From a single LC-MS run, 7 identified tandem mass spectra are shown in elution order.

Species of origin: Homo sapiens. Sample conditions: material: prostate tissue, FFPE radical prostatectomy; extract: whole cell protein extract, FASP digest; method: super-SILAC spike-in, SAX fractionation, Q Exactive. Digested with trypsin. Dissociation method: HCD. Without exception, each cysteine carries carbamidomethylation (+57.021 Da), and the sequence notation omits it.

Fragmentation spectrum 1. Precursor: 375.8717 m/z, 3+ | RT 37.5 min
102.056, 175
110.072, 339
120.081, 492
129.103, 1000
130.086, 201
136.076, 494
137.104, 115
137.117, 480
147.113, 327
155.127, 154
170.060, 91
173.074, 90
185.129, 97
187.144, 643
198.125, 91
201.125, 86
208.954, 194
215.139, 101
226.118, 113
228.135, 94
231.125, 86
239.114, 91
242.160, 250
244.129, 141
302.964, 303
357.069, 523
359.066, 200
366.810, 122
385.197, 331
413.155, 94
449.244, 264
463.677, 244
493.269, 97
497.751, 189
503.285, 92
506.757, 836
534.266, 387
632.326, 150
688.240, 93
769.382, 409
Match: LN[Deamidated]KHEENLK, probability 85%; alternatively something unlisted, probability 15%
Mods: deamidation on N2 | Calculated mass: 1124.5826 Da | Precursor error: +9.5 ppm | Backbone bonds with an ion: 6 of 8 | Residues whose order the peaks leave open: E6-L8
Matched peaks: 102.056 -> Imm-E | 110.072 -> Imm-H | 129.103 -> y_1-H2O | 130.086 -> y_1-NH3 | 147.113 -> y_1 | 201.125 -> a_2 | 385.197 -> y_6++ | 449.244 -> y_7++ | 497.751 -> y_8-H2O++ | 503.285 -> y_4 | 506.757 -> y_8++ | 632.326 -> y_5 | 769.382 -> y_6

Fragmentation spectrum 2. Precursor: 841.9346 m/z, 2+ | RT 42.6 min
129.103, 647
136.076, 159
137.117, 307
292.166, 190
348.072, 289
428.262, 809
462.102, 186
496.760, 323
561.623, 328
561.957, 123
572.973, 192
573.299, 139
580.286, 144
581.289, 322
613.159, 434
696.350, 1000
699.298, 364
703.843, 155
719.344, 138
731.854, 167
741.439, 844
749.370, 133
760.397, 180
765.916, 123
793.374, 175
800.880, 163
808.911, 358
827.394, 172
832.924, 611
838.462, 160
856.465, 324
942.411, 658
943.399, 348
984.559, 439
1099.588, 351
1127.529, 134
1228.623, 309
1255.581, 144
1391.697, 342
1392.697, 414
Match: YKYEDKDGKQPVGR, probability 99%
Mods: none | Calculated mass: 1681.8424 Da | Precursor error: +7.3 ppm | Backbone bonds with an ion: 9 of 13 | Residues whose order the peaks leave open: G8-K9, P11-R14
Matched peaks: 136.076 -> Imm-Y | 292.166 -> b_2 | 428.262 -> y_4 | 696.350 -> y_12++ | 699.298 -> b_5 | 741.439 -> y_7 | 760.397 -> y_13++ | 827.394 -> b_6 | 832.924 -> precursor-H2O++ | 856.465 -> y_8 | 984.559 -> y_9 | 1099.588 -> y_10 | 1127.529 -> b_9 | 1228.623 -> y_11 | 1391.697 -> y_12 | 1392.697 -> y_12 isotope

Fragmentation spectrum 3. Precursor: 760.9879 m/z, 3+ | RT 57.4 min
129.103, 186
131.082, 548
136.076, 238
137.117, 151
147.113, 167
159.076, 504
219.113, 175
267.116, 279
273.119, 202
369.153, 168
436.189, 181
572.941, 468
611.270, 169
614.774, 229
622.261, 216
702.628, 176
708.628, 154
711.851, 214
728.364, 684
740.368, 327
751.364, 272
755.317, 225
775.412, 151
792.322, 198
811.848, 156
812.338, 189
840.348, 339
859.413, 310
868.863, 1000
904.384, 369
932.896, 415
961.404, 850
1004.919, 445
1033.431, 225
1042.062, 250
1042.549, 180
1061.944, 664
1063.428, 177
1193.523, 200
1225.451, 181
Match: SAGGSGGAGGGEQN[Deamidated]GQEEKWCEK, probability 85%; alternatively SAGGSGGAGGGEQ[Deamidated]NGQEEKWCEK, probability 10%
Same sequence; the site is what is uncertain.
Mods: deamidation on N14 | Calculated mass: 2279.9349 Da | Precursor error: +3.0 ppm | Backbone bonds with an ion: 13 of 22 | Residues whose order the peaks leave open: S1-A2, G11-N14, G15-K19, C21-E22
Matched peaks for the leading candidate: 129.103 -> y_1-H2O | 131.082 -> a_2 | 147.113 -> y_1 | 159.076 -> b_2 | 273.119 -> b_4 | 436.189 -> y_3 | 622.261 -> y_4 | 755.317 -> precursor-NH3+++ | 811.848 -> y_13++ | 840.348 -> y_14++ | 868.863 -> y_15++ | 904.384 -> y_16++ | 932.896 -> y_17++ | 961.404 -> y_18++ | 1004.919 -> y_19++ | 1033.431 -> y_20++ | 1061.944 -> y_21++ | 1193.523 -> y_9

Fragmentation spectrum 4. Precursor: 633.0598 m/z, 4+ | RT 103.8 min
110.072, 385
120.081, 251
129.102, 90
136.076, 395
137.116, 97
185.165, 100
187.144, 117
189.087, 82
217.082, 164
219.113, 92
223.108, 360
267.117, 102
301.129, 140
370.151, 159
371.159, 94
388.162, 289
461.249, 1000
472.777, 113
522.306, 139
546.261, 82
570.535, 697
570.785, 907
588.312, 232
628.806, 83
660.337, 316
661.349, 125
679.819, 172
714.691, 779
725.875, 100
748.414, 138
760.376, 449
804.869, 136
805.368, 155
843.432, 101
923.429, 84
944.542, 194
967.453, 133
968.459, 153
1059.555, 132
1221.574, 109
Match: SYHYTDSLLQREN[Deamidated]ERNLFSR, probability 85%; alternatively something unlisted, probability 15%
Mods: deamidation on N13 | Calculated mass: 2528.2044 Da | Precursor error: +2.2 ppm | Backbone bonds with an ion: 6 of 19 | Residues whose order the peaks leave open: S1-Y2, T5-D6, S7-N13, E14-N16, L17-R20
Matched peaks: 110.072 -> Imm-H | 120.081 -> Imm-F | 136.076 -> Imm-Y | 189.087 -> internal TD-CO | 217.082 -> internal TD | 223.108 -> a_2 | 301.129 -> internal YH | 370.151 -> b_3-H2O | 388.162 -> b_3 | 461.249 -> y_7++ | 522.306 -> y_4 | 570.535 -> y_18++++ | 570.785 -> y_18++++ isotope | 588.312 -> y_14+++ | 628.806 -> precursor-NH3++++ | 660.337 -> y_16+++ | 714.691 -> y_17+++ | 760.376 -> y_18+++ | 804.869 -> b_13++ | 805.368 -> b_13++ isotope

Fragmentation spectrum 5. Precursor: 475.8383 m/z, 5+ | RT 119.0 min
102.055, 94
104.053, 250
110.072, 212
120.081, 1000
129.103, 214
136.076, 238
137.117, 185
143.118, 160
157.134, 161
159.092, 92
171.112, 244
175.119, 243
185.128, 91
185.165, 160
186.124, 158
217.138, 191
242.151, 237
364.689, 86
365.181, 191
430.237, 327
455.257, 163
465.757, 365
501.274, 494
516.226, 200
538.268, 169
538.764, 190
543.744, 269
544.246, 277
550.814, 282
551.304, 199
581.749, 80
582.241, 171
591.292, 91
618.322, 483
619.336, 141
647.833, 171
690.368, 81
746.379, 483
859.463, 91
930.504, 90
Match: STDHPKYSDMIVAAIQAEKN[Deamidated]R, probability 90%
Mods: deamidation on N20 | Calculated mass: 2374.1587 Da | Precursor error: -1.5 ppm | Backbone bonds with an ion: 9 of 20 | Residues whose order the peaks leave open: S1-D9, A17-N20
Matched peaks: 102.055 -> Imm-E | 104.053 -> Imm-M | 110.072 -> Imm-H | 136.076 -> Imm-Y | 143.118 -> internal VA-CO | 157.134 -> internal AI-CO | 171.112 -> internal VA | 175.119 -> y_1 | 185.128 -> internal AI | 242.151 -> internal IQ | 364.689 -> y_6-H2O++ | 365.181 -> y_6-NH3++ | 430.237 -> y_7++ | 465.757 -> y_8++ | 501.274 -> y_9++ | 516.226 -> b_9++ | 550.814 -> y_10++ | 581.749 -> b_10++ | 618.322 -> y_5 | 746.379 -> y_6 | 859.463 -> y_7 | 930.504 -> y_8

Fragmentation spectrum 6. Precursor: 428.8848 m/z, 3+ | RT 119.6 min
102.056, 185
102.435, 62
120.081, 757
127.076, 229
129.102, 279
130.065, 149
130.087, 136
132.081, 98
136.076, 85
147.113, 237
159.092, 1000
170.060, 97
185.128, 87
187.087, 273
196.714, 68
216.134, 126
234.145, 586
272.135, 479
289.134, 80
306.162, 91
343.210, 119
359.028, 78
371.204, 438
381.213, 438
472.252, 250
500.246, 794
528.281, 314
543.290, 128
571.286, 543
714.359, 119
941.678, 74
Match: RDVEAWFFSK, probability 99%
Mods: none | Calculated mass: 1283.6299 Da | Precursor error: +2.1 ppm | Backbone bonds with an ion: 8 of 9 | Residues whose order the peaks leave open: R1-D2
Matched peaks: 102.056 -> Imm-E | 120.081 -> Imm-F | 129.102 -> y_1-H2O | 130.087 -> y_1-NH3 | 147.113 -> y_1 | 159.092 -> Imm-W | 216.134 -> y_2-H2O | 234.145 -> y_2 | 272.135 -> b_2 | 343.210 -> a_3 | 371.204 -> b_3 | 381.213 -> y_3 | 472.252 -> a_4 | 500.246 -> b_4 | 528.281 -> y_4 | 543.290 -> a_5 | 571.286 -> b_5 | 714.359 -> y_5

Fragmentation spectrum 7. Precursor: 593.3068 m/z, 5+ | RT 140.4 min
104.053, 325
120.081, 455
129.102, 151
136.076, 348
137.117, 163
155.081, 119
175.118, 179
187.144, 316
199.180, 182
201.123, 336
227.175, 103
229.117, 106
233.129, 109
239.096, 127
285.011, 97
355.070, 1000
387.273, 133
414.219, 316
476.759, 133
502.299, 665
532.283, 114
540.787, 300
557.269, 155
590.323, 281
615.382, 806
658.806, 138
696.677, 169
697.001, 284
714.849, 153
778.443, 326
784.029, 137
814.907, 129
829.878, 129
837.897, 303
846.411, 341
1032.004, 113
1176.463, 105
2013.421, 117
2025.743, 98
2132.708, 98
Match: AVDRDVREGADMLM[Oxidation]VKPGMPYLDIVR, probability 85%; alternatively something unlisted, probability 15%
Mods: oxidation on M14 | Calculated mass: 2961.4875 Da | Precursor error: +3.4 ppm | Backbone bonds with an ion: 10 of 25 | Residues whose order the peaks leave open: A1-D5, V6-L13, M14-V15, K16-P17, G18-M19, I24-V25
Matched peaks: 104.053 -> Imm-M | 136.076 -> Imm-Y | 175.118 -> y_1 | 387.273 -> y_3 | 414.219 -> internal KPGM | 502.299 -> y_4 | 532.283 -> y_9++ | 557.269 -> b_5 | 615.382 -> y_5 | 696.677 -> b_19+++ | 714.849 -> b_13++ | 778.443 -> y_6 | 837.897 -> b_15++